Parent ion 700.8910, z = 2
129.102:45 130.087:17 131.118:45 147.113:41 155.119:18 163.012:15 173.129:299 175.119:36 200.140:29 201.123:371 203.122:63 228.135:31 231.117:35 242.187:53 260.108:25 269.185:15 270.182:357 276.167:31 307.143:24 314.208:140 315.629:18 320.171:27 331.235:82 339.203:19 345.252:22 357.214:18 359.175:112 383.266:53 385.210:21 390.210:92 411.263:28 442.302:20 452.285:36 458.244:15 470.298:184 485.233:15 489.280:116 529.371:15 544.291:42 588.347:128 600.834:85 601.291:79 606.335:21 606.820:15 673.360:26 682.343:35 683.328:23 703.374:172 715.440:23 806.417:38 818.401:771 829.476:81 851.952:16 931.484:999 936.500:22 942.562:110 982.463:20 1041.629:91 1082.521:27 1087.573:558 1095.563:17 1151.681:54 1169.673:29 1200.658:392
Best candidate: SILK(+27.99)IDDVVNTR (confidence 90%)
Error: +0.3 ppm; Matched intensity: 77%; Bonds covered: 10 of 11; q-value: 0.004; Protein: T-complex protein 1 subunit delta (Cct4, P80315); Location: 528-539; Species: Mus musculus; Observed mass: 1399.767 Da
Peak identities:
ion	m/z
y8	931.48
y7	818.40
y9	1087.57
y10	1200.66
b2	201.12
internal LK(+27.99)	270.18
a2	173.13
b4	470.30
y6	703.37
b3	314.21
y5	588.35
y4	489.28
y3	390.21
y10^2+	600.83
internal LK(+27.99)-CO	242.19
internal ILK(+27.99)	383.27
y9^2+	544.29
b4-H2O	452.29
y1	175.12
y2	276.17
internal K(+27.99)ID	385.21
a4	442.30

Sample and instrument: Sample source (organism): Mus musculus. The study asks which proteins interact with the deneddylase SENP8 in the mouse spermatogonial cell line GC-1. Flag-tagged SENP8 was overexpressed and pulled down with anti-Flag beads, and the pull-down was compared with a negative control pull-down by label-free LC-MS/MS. Recorded for this sample: strain: GC-1 spermatogonial cell line; material: cell lysate; extract: anti-Flag immunoprecipitation, in-gel digest. Enzymatic digestion was performed using trypsin. Measurements were performed with Orbitrap Fusion Lumos as the instrument. These are deconvoluted peaks, so an ion of higher charge, the precursor included, can appear at its 1+ m/z.